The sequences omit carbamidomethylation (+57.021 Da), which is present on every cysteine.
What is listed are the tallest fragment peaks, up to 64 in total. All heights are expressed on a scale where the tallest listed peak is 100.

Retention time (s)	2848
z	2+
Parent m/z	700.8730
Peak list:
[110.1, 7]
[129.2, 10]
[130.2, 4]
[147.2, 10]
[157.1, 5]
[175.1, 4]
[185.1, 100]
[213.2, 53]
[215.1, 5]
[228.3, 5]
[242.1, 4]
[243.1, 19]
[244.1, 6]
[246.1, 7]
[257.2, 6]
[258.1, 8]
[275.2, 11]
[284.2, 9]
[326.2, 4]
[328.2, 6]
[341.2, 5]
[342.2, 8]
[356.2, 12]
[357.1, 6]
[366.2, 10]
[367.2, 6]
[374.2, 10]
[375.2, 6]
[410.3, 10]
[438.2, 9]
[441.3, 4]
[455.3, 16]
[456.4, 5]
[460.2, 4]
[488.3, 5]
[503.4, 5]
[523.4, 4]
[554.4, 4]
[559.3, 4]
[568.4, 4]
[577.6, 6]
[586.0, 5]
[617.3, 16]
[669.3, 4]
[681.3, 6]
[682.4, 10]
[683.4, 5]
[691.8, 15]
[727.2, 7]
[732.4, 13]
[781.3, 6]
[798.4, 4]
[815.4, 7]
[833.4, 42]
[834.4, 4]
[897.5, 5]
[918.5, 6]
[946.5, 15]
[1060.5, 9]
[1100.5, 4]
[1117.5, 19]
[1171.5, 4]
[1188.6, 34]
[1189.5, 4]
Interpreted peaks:
a2	185.1
b2	213.2
y7	833.4
y11	1188.6
y10	1117.5
b5	455.3
y5	617.3
y8	946.5
prec-H2O 2+	691.8
y6	732.4
y3-H2O	356.2
y2	275.2
y3	374.2
y1-H2O	129.2
y1	147.2
b3	284.2
y9	1060.5
b5-NH3	438.2
y2-NH3	258.1
y7-H2O	815.4
y2-H2O	257.2
b4	341.2
y4	503.4
b5 M+1	456.4
b7	669.3
y11 M+1	1189.5
y7 M+1	834.4
y11-NH3	1171.5
y10-NH3	1100.5
b6	568.4
y10 2+	559.3
ID: VIAGNLTDNEVQK
Confidence: 99%
Theoretical neutral mass: 1399.7307 Da
Precursor mass error: +0.5 ppm
Explained intensity: 69%
Backbone bonds with an ion: 11 of 12
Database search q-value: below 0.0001
Order not shown by the fragments: V1-I2

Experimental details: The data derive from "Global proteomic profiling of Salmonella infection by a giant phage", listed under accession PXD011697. Species: Salmonella phage SPN3US. The sample: material: cells; medium: M9CA medium with glucose. Peptides were produced with trypsin as the protease. Instrument = Orbitrap Fusion Lumos. Fragment tolerance: 0.5 m/z.